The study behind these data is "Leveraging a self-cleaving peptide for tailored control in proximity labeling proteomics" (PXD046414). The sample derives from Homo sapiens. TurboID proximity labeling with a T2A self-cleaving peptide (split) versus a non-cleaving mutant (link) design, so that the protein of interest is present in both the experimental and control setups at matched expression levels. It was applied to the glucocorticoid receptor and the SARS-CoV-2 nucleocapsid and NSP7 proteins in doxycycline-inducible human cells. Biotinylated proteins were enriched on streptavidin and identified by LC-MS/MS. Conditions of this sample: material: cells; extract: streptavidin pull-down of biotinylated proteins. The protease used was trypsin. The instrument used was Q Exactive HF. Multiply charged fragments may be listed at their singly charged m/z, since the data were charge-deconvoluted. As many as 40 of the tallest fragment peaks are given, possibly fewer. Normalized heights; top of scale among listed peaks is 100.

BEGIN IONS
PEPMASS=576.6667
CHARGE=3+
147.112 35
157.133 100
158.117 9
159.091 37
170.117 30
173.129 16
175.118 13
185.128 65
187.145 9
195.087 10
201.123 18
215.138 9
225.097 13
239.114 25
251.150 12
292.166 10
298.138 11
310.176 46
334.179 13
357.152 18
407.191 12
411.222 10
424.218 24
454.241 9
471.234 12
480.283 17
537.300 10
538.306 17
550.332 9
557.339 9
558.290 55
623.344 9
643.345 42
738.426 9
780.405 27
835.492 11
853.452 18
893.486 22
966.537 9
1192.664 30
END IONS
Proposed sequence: LALTHSLVLHYGLYK 0.99
Mods: none
Molecular formula: C83H130N20O20
Monoisotopic mass: 1726.9770 Da
Intensity explained: 63%
Backbone bonds with an ion: 9 of 14
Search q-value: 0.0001
Source protein: Histone deacetylase 3 (HDAC3, O15379)
Residues: 29-43
Protein's organism: Homo sapiens
Neutral mass: 1726.978 Da
Residues whose order the peaks leave open: L1-A2, L3-H5, L7-V8, G12-L13
Fragment assignments: 147.112: y1; 157.133: a2; 173.129: SL-CO internal; 185.128: b2; 187.145: LT-CO internal; 201.123: SL internal; 215.138: LT internal; 225.097: HS internal; 239.114: TH internal; 251.150: LH internal; 292.166: y2-H2O; 310.176: y2; 334.179: YGL internal; 471.234: LHYG internal; 480.283: y4; 623.344: b6; 643.345: y5; 780.405: y6; 835.492: b8; 893.486: y7; 1192.664: y10